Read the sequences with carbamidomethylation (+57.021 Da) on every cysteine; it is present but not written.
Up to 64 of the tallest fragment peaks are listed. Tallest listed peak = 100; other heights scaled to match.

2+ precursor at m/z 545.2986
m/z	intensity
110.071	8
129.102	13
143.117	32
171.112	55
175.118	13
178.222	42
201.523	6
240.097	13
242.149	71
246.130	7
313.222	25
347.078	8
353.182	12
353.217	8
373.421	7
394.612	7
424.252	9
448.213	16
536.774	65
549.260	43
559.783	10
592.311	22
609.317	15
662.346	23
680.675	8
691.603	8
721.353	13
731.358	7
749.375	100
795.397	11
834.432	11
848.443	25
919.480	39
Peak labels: 175.118 [y(1)]; 448.213 [y(4)]; 549.260 [y(5)]; 662.346 [y(6)]; 749.375 [y(7)]; 848.443 [y(8)]; 919.480 [y(9)]; 171.112 [b(2)]; 242.149 [b(3)]; 731.358 [y(7)-18]; 143.117 [a(2)]
First choice: VAAVSLTGSER (prob. 0.99)
Mods: none | Calculated monoisotopic mass: 1088.5826 Da | Precursor error: +0.1 ppm | Explained intensity: 56% | Bond coverage: 7 of 10 | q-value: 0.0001 | Stretches of unproven order: V1-A2, G8-E10

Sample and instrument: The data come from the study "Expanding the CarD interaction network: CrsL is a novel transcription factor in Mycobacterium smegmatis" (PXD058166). Taxonomy: Mycolicibacterium smegmatis. Recorded for this sample: material: cells; genotype: ApeB-FLAG; treatment: anhydrotetracycline induction; dose: 10 ng/mL anhydrotetracycline; time: stationary phase (24 h); medium: Middlebrook 7H9 with 0.2% glycerol and 0.05% Tween 80; extract: anti-FLAG immunoprecipitation eluate. Proteins were cut into peptides with trypsin. MS/MS on Orbitrap Fusion Lumos, fragmentation by HCD.